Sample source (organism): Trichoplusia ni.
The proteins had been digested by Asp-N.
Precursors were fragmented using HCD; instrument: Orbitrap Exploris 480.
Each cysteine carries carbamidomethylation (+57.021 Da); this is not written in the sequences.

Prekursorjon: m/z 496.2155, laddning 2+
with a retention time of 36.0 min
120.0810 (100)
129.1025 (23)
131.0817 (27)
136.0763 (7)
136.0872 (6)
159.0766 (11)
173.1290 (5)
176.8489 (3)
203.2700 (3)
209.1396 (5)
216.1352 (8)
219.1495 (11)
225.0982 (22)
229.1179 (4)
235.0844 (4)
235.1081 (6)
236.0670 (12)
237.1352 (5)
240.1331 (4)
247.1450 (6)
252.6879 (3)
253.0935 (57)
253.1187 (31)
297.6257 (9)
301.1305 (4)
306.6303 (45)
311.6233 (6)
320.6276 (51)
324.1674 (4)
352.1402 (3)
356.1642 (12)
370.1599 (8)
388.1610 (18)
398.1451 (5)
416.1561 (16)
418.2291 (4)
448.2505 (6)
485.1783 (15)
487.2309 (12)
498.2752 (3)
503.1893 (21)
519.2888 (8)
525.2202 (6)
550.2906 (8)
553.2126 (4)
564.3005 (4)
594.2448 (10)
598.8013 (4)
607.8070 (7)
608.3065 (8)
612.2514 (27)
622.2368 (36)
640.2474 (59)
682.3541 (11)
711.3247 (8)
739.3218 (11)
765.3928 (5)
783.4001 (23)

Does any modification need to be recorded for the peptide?
No modification to report.

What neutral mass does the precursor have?
990.416 Da, obtained as 2 × (m/z − 1.00728).

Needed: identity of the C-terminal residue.
Serine, written S.

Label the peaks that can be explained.
120.08 -> immonium F, 136.08 -> immonium Y, 209.14 -> HV-CO internal, 219.15 -> VF-CO internal, 225.10 -> a2+, 235.08 -> b2-H2O+, 235.11 -> y2-H2O+, 237.14 -> HV internal, 247.15 -> VF internal, 253.09 -> b2+, 253.12 -> y2+, 301.13 -> HY internal, 311.62 -> b5-H2O++, 320.63 -> b5++, 324.17 -> SHV internal, 370.16 -> b6++, 388.16 -> a3+, 398.15 -> b3-H2O+, 416.16 -> b3+, 485.18 -> b4-H2O+, 487.23 -> YSHV internal, 503.19 -> b4+, 525.22 -> HYSH internal, 612.25 -> a5+, 622.24 -> b5-H2O+, 640.25 -> b5+, 711.32 -> a6+, 739.32 -> b6+

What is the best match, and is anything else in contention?
DHYSHVFS [very high, 99%]